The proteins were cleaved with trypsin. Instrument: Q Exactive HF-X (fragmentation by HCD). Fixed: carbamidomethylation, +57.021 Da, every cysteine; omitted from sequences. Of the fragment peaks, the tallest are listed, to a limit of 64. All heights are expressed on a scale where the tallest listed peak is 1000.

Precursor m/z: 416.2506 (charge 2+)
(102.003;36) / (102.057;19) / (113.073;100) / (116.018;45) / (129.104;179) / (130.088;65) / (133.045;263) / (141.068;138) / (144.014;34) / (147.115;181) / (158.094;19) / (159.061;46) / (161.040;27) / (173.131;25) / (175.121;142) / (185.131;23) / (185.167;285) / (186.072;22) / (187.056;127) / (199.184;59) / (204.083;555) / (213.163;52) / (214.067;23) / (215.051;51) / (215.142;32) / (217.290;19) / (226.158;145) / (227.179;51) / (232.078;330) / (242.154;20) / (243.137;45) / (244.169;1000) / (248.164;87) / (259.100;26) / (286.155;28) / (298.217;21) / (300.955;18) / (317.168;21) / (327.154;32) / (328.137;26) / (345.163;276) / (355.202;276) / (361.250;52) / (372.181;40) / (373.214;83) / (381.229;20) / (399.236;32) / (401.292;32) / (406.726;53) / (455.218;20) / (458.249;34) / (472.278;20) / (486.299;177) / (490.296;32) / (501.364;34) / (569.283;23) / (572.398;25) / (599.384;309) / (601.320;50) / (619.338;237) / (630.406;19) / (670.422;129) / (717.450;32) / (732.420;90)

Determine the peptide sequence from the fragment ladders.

Since the precursor at m/z 416.2506 has charge 2+, its neutral mass is 830.487 Da.

y ions, from the C-terminus, starting at water plus a proton (19.018):
y1 147.115: +128.097 = K
y2 248.164: +101.049 = T
y3 361.250: +113.086 = L/I
y4 490.296: +129.046 = E
y5 619.338: +129.042 = E
y6 732.420: +113.082 = L/I
What is left from the last y ion to MH+: 99.07 = V

With a calculated mass of 830.475 Da, VIEELTK is the matched peptide. The masses do not tell L from I, so that choice is not read from the ladders.

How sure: 99%
Fragment assignments: 147.115 y1 | 248.164 y2 | 361.250 y3 | 490.296 y4 | 619.338 y5 | 732.420 y6 | 213.163 b2 | 129.104 y1-H2O | 130.088 y1-NH3 | 472.278 y4-H2O | 601.320 y5-H2O | 185.167 a2 | 102.057 E immonium
Probable co-eluting peptide: CALIEPK, 2+, precursor 415.73. Ions: 232.078 b2 | 244.169 y2 | 345.163 b3 | 373.214 y3 | 458.249 b4 | 486.299 y4 | 599.384 y5 | 670.422 y6